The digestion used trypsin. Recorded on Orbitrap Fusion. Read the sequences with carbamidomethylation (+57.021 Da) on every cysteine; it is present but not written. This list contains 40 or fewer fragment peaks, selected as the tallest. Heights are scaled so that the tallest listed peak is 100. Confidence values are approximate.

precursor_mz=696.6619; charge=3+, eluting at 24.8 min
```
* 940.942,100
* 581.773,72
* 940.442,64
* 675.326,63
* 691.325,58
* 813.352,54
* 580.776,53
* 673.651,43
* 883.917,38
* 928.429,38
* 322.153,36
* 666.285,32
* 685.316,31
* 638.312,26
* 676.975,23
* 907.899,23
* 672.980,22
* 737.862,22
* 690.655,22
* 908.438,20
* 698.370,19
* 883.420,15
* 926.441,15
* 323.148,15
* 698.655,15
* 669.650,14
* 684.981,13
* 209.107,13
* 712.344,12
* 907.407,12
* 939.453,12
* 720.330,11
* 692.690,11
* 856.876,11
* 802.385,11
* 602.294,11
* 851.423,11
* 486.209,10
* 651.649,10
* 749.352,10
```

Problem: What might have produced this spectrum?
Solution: AHNYQTNVPHIFTAGDM[Oxidation]R, probability 0.99

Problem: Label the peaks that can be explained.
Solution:
ion	m/z
y_2	322.153
y_6	666.285
y_7	813.352
y_8	926.441
y_10++	580.776
y_13++	737.862
y_15++	883.420
y_16++	940.442
y_17+++	672.980
b_2	209.107
b_3	323.148
b_4	486.209
b_8	928.429
b_10++	581.773
b_11++	638.312
b_16++	883.917
y_8-H2O	908.438
y_15-CH4SO++	851.423
precursor-CH4SO+++	675.326
precursor-H2O+++	690.655
y_16++ isotope	940.942